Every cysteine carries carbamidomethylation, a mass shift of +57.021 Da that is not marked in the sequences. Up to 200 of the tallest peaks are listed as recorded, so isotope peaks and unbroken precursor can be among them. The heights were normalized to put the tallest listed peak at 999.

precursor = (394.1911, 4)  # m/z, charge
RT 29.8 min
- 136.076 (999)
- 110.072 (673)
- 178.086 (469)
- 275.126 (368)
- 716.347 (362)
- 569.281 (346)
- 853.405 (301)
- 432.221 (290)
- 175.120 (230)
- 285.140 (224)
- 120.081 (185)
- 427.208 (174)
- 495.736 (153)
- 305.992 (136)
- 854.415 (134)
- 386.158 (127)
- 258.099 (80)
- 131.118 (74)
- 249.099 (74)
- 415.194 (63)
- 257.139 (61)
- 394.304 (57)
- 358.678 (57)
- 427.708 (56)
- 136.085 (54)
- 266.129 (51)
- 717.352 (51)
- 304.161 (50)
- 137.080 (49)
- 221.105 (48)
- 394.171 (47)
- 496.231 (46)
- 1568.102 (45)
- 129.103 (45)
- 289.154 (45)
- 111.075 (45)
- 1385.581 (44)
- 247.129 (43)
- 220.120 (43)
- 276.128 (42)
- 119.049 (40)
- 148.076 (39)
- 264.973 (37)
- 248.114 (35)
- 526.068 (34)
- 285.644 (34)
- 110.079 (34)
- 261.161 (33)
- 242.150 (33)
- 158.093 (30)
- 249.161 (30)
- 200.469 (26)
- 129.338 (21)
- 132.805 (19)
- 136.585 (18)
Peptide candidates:
1. [Acetyl]-YLQHHHFHQER: confident, 99%
Elemental formula: C71H96N24O18; Monoisotopic mass: 1572.7334 Da; Precursor error: +1.2 ppm; Neutral mass: 1572.735 Da; Residues whose order the peaks leave open: Y1-H4
Interpreted peaks:
* 175.120 = y1
* 304.161 = y2
* 432.221 = y3
* 569.281 = y4
* 285.140 = y4++
* 716.347 = y5
* 358.678 = y5++
* 853.405 = y6
* 427.208 = y6++
* 495.736 = y7++
* 158.093 = y1-NH3
* 415.194 = y3-NH3
* 178.086 = a1
* 242.150 = internal LQ
* 247.129 = internal HH-CO
* 275.126 = internal HH
* 110.072 = immonium H
* 120.081 = immonium F
* 136.076 = immonium Y
* 111.075 = immonium H isotope
* 137.080 = immonium Y isotope
* 276.128 = internal HH isotope
* 285.644 = y4++ isotope
* 427.708 = y6++ isotope
* 717.352 = y5 isotope
* 854.415 = y6 isotope

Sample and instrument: Taxonomy: Homo sapiens. Enzyme: trypsin. Frag. method: HCD.